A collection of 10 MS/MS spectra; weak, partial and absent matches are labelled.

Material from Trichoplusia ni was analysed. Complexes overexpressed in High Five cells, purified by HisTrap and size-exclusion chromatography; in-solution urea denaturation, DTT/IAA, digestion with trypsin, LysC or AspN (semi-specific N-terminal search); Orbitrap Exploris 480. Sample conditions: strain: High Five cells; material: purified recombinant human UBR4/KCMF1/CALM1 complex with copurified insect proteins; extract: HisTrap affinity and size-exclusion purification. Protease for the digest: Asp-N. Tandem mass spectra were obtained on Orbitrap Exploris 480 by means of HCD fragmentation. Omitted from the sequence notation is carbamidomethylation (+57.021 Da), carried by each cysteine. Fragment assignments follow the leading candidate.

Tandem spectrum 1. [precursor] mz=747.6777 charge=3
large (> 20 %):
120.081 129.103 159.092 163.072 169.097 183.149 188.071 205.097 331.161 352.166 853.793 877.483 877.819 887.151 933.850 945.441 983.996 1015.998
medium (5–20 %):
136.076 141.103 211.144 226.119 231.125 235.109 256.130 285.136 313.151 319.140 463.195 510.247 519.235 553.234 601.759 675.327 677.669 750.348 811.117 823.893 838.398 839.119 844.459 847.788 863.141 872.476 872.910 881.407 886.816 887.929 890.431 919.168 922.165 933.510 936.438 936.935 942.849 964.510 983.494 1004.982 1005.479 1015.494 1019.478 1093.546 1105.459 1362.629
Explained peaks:
- y1, 205.097
- y2, 352.166
- y7, 964.510
- y8, 1093.546
- b5, 675.327
- b14 2+, 881.407
- b15 2+, 945.441
- y3-NH3, 463.195
- b4-H2O, 510.247
- b15-H2O 2+, 936.438
- b15-NH3 2+, 936.935
- a2, 235.109
- imm F, 120.081
- imm W, 159.092
Candidate: DFKHFCANQEQRLSQFW (0.90)

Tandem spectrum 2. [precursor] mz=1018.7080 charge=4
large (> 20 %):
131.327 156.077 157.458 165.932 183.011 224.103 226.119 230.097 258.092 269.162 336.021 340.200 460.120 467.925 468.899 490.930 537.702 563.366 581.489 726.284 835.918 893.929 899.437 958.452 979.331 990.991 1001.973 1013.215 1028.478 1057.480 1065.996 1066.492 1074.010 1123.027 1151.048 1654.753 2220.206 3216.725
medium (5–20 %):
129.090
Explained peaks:
- y1, 156.077
- y2, 269.162
- y3, 340.200
- y8, 899.437
- y9, 1028.478
- b14 2+, 835.918
- b18 2+, 1065.996
- b20 2+, 1151.048
- b18-NH3 2+, 1057.480
- b18 2+ isotope, 1066.492
Candidate: DTQPQPKLFSYHDIDESELGPSGPCSSAEMEEAVAIH (0.60) or anything else (0.40)

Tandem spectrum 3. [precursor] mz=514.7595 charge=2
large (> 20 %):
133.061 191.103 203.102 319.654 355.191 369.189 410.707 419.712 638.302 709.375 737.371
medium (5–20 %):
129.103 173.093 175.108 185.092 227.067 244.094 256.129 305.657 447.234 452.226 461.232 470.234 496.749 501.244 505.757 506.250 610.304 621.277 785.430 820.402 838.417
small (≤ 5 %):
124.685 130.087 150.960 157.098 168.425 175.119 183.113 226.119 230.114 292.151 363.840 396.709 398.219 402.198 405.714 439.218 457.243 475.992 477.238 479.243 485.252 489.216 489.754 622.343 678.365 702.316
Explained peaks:
- y2, 191.103
- y3, 292.151
- y7, 785.430
- y8 2+, 457.243
- b2, 244.094
- b4, 501.244
- b5, 638.302
- b5 2+, 319.654
- b6, 737.371
- b6 2+, 369.189
- b7, 838.417
- b7 2+, 419.712
- b8 2+, 470.234
- y2-H2O, 173.093
- b2-NH3, 227.067
- b5-NH3, 621.277
- b7-H2O, 820.402
- b7-H2O 2+, 410.707
- b8-H2O 2+, 461.232
- a5, 610.304
- a6, 709.375
- prec-H2O 2+, 505.757
- prec-NH3 2+, 506.250
- internal TT-CO, 175.108
- internal TT-H2O, 185.092
- internal TT, 203.102
- internal QT, 230.114
Candidate: DQTRHVTTA (0.99)

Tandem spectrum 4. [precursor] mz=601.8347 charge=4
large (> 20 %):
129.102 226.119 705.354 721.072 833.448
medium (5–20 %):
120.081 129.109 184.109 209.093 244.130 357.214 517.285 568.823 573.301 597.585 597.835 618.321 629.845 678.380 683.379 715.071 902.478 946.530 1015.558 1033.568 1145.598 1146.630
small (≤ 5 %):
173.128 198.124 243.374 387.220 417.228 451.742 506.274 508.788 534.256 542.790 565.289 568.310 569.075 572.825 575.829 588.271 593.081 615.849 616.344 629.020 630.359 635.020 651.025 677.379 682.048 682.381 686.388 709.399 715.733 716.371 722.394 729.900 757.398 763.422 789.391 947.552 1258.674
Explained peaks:
- y6, 618.321
- y7, 705.354
- y8, 833.448
- y8 2+, 417.228
- y9, 946.530
- y10, 1033.568
- y10 2+, 517.285
- y11, 1146.630
- y12 2+, 630.359
- y18 3+, 683.379
- y19 3+, 721.072
- b2, 244.130
- b3, 357.214
- b8 2+, 508.788
- b9, 1145.598
- b9 2+, 573.301
- b10, 1258.674
- b10 2+, 629.845
- b11 2+, 686.388
- b12 2+, 729.900
- b17 2+, 1015.558
- b17 3+, 677.379
- b18 3+, 715.733
- b2-H2O, 226.119
- prec-NH3 4+, 597.585
- imm F, 120.081
- prec-NH3 4+ isotope, 597.835
Candidate: DKIFRLENEIISLKSSRDAAV (0.98)

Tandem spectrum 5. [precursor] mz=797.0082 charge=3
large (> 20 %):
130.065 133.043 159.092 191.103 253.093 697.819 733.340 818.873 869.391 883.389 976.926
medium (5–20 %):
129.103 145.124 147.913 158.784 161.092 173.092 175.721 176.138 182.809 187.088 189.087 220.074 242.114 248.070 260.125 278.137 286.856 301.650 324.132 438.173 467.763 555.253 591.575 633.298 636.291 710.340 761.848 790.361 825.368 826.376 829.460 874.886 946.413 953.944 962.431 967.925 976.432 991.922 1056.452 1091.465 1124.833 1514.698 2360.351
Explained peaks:
- y2, 191.103
- y3, 278.137
- b2, 253.093
- b3, 324.132
- b4, 438.173
- b7, 825.368
- b8, 962.431
- b9 2+, 555.253
- b11 2+, 633.298
- b12 2+, 697.819
- b13 2+, 733.340
- b14 2+, 761.848
- b15 2+, 790.361
- b16 2+, 818.873
- b17 2+, 883.389
- b18 2+, 976.432
- b19 2+, 1056.452
- y2-H2O, 173.092
- y3-H2O, 260.125
- b17-NH3 2+, 874.886
- b18-NH3 2+, 967.925
- internal ST-CO, 161.092
- internal ST, 189.087
- internal CS-CO, 220.074
- internal CS, 248.070
- imm C(cam), 133.043
- imm W, 159.092
- b18 2+ isotope, 976.926
Candidate: DHANKCVHFGVEAGGGEWCSTA (0.99)

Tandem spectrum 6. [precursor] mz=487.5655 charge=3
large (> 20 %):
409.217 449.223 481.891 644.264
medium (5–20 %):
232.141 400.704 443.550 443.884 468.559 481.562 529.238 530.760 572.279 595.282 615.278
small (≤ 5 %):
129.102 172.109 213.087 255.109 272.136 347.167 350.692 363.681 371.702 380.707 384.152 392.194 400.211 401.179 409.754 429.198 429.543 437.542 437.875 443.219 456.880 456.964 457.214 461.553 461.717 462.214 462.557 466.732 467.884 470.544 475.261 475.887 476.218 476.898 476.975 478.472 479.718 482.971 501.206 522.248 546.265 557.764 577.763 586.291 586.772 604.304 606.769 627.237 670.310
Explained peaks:
- y2, 232.141
- y3, 347.167
- y4, 475.261
- y5, 604.304
- y6 2+, 380.707
- y7 2+, 409.217
- y8 2+, 466.732
- y9 2+, 530.760
- y10 2+, 595.282
- y11 3+, 449.223
- b2, 272.136
- b3, 401.179
- b4, 529.238
- b5, 644.264
- b7 2+, 429.198
- b9 2+, 557.764
- b10 2+, 615.278
- y5-H2O, 586.291
- y6-H2O 2+, 371.702
- y7-H2O 2+, 400.211
- y7-NH3 2+, 400.704
- y9-NH3 2+, 522.248
- y10-NH3 2+, 586.772
- b2-NH3, 255.109
- b3-NH3, 384.152
- b5-NH3, 627.237
- b10-NH3 2+, 606.769
- prec-H2O 3+, 481.562
- prec-NH3 3+, 481.891
- internal QDGR, 457.214
Candidate: DREQDGREKDRG (0.99)

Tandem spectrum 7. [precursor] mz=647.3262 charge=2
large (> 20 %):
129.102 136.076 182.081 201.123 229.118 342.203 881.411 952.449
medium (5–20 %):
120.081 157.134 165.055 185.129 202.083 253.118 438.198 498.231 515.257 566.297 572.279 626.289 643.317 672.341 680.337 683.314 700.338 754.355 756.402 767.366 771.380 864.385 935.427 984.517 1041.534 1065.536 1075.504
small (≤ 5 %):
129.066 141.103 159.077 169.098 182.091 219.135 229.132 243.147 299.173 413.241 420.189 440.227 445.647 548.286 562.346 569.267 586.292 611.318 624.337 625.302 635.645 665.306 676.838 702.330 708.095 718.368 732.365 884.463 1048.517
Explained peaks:
- y1, 182.081
- y2, 253.118
- y4, 438.198
- y5, 566.297
- y6, 680.337
- y7, 767.366
- y8, 881.411
- y9, 952.449
- y10, 1065.536
- b2, 229.118
- b3, 342.203
- b4, 413.241
- b9, 984.517
- b10, 1041.534
- y4-H2O, 420.189
- y8-NH3, 864.385
- y9-NH3, 935.427
- a2, 201.123
- internal GA, 129.066
- internal LA-CO, 157.134
- internal LA, 185.129
- internal NS, 202.083
- internal NK, 243.147
- internal LAN, 299.173
- imm Y, 136.076
Candidate: DILANSNKQGAY (0.99)

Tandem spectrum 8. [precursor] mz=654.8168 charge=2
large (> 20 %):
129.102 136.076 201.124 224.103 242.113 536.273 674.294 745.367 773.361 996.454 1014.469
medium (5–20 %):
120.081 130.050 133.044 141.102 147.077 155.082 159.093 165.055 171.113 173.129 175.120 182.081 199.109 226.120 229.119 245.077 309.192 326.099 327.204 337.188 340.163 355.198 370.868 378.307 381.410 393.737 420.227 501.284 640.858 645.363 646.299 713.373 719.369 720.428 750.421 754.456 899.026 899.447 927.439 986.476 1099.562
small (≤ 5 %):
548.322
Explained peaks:
- y1, 182.081
- y5, 536.273
- b6, 674.294
- b7, 773.361
- b9, 927.439
- b10, 1014.469
- b10-H2O, 996.454
- a7, 745.367
- a9, 899.447
- a10, 986.476
- prec-NH3 2+, 646.299
- internal PGS-H2O, 224.103
- internal PGS, 242.113
- internal PGSI, 355.198
- imm Y, 136.076
Candidate: DAREAMVPGSIY (0.90)

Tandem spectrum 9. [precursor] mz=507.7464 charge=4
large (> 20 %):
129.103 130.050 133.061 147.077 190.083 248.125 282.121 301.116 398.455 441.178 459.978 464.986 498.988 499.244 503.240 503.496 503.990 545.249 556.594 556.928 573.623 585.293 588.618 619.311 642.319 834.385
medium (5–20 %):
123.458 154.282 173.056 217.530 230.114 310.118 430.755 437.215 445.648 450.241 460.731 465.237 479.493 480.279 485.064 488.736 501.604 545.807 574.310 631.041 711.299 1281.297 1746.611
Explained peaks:
- y1, 147.077
- y2, 248.125
- y9 2+, 574.310
- y14 3+, 573.623
- y15 3+, 619.311
- b2, 173.056
- b3, 310.118
- b8 2+, 441.178
- b14 2+, 834.385
- b14 3+, 556.594
- y1-NH3, 130.050
- y2-H2O, 230.114
- b12-NH3 2+, 711.299
- a3, 282.121
- prec-H2O 4+, 503.240
- prec-NH3 4+, 503.496
- internal QGD, 301.116
- b14 3+ isotope, 556.928
Candidate: DGHDRQGDWNTRTKITQ (0.90)

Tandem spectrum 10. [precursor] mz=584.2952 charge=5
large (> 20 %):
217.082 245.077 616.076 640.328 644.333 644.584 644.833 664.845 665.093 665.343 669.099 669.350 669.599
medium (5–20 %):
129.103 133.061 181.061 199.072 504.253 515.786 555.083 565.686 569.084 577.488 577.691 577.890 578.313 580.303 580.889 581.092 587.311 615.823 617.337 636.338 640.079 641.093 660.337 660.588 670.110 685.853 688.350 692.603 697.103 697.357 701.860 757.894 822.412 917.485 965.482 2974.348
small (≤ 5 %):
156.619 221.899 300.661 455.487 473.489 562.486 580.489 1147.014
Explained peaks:
- y1, 133.061
- y4, 504.253
- y5, 617.337
- y8, 917.485
- y9 2+, 515.786
- y10 2+, 580.303
- b2, 245.077
- y5-NH3 2+, 300.661
- a2, 217.082
- prec-NH3 5+, 580.889
- prec-NH3 5+ isotope, 581.092
Candidate: DEVDRLQTEREQMKELGDKLRQSN (0.90)